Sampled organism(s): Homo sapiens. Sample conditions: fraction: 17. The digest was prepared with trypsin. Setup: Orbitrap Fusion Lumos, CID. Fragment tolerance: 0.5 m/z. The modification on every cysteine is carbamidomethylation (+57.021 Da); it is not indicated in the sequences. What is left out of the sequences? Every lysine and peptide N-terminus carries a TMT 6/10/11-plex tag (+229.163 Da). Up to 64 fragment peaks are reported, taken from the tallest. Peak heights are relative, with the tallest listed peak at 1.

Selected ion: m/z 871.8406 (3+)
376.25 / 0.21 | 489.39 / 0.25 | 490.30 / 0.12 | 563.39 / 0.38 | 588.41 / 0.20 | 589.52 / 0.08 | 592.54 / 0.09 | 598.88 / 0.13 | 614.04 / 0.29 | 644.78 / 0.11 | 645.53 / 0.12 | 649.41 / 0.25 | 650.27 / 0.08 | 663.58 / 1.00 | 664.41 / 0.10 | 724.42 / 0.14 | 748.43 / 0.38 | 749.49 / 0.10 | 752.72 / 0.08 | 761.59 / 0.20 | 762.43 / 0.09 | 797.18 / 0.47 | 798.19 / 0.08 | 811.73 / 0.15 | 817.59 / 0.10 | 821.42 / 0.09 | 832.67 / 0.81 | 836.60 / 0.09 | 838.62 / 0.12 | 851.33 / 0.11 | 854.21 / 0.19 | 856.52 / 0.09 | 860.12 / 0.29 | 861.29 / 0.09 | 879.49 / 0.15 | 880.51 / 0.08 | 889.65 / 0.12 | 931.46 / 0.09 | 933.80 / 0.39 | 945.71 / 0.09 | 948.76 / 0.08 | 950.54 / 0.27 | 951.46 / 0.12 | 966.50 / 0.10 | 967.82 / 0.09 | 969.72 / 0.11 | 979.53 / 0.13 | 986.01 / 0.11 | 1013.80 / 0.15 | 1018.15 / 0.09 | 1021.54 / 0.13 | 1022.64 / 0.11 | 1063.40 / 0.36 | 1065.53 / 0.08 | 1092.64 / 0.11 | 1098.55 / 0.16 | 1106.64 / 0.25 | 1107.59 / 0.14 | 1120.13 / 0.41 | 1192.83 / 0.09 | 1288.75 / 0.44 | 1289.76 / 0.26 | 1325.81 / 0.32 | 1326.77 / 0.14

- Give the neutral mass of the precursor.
  First m/z − 1.00728, then × 3: 2612.500 Da.

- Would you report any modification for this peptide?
  No, none.

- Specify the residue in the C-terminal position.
  It is lysine (K).

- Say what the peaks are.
  y1 +K: 376.25
y2 +L: 489.39
y3 +V: 588.41
y4 +C: 748.43
y5 +M: 879.49
y6 +A: 950.54
y7 +A: 1021.54
y8 +A: 1092.64
y10 +PV: 1288.75
y10++: 644.78
b5++: 563.39
b6++ +T: 614.04
b7 +V: 1325.81
b7++: 663.58
b9++ +PV: 761.59
b10++ +A: 797.18
b11++ +A: 832.67
b13++ +AM: 933.80
b14++ +C: 1013.80
b15++ +V: 1063.40
y3 isotope: 589.52
y4 isotope: 749.49
y5 isotope: 880.51
y6 isotope: 951.46
y10 isotope: 1289.76
b7 isotope: 1326.77

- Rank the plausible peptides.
  1. LKYFDTVPVAAAMCVLK: 0.99

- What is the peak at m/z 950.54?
  m/z 950.54 is due to y6, that is, the last 6 residues (AMCVLK), charge 1+.

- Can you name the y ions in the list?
  y1, y2, y3, y4, y5, y6, y7, y8 and y10.

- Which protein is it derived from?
  Splicing factor 3B subunit 3 (SF3B3, Q15393), residues 327 to 343.

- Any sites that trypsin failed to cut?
  1 missed, following K2.